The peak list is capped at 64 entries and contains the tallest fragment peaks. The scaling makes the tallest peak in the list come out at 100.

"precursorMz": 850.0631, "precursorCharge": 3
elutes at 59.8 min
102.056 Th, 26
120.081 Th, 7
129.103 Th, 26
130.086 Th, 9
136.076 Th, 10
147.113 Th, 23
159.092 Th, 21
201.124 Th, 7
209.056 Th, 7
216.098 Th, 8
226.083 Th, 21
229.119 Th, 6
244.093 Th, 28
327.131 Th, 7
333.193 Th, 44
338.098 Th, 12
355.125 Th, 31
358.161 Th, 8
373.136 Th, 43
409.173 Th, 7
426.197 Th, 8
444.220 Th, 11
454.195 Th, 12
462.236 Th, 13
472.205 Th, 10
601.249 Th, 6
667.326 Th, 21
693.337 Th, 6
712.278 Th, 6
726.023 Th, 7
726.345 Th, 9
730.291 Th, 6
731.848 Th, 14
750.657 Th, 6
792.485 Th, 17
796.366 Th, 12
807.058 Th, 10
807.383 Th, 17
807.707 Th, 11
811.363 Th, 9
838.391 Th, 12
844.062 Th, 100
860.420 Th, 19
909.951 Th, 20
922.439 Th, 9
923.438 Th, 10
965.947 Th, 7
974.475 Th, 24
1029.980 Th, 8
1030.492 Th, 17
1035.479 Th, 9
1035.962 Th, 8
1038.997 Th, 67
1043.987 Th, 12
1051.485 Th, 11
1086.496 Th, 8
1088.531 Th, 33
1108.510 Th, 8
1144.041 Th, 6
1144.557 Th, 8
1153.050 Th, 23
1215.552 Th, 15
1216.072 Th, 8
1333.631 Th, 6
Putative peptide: ENEVEEVKEEGPKEMTLDEWK
Estimated probability: 99%
Modified residues: none
Molecular formula: C109H170N26O42S
Theoretical neutral mass: 2547.1687 Da
Intensity explained: 77%
Source protein: SERPINE1 mRNA-binding protein 1 (SERBP1, Q8NC51)
Location: 274-294
Organism: Homo sapiens
Neutral mass: 2547.167 Da
Stretches of unproven order: E1-N2, G11-K13, M15-D18
Assigned peaks: 147.113: y1, 333.193: y2, 462.236: y3, 922.439: y7, 1051.485: y8, 667.326: y11²⁺, 731.848: y12²⁺, 796.366: y13²⁺, 860.420: y14²⁺, 909.951: y15²⁺, 974.475: y16²⁺, 1038.997: y17²⁺, 1088.531: y18²⁺, 726.023: y18³⁺, 1153.050: y19²⁺, 244.093: b2, 373.136: b3, 472.205: b4, 601.249: b5, 730.291: b6, 1086.496: b9, 1043.987: b18²⁺, 1108.510: b19²⁺, 129.103: y1-H2O, 130.086: y1-NH3, 1029.980: y17-H2O²⁺, 1030.492: y17-NH3²⁺, 1144.041: y19-H2O²⁺, 226.083: b2-H2O, 355.125: b3-H2O, 454.195: b4-H2O, 712.278: b6-H2O, 102.056: a1, 216.098: a2, 844.062: parent-H2O³⁺, 201.124: internal EV-CO, 229.119: internal EV, 358.161: internal EVE, 159.092: W immonium, 923.438: y7 M+1

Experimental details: In terms of species, the sample is from Homo sapiens. Sample conditions: extract: K-GG peptide immunoprecipitation. Digestion: trypsin. MS2 fragmentation method: HCD.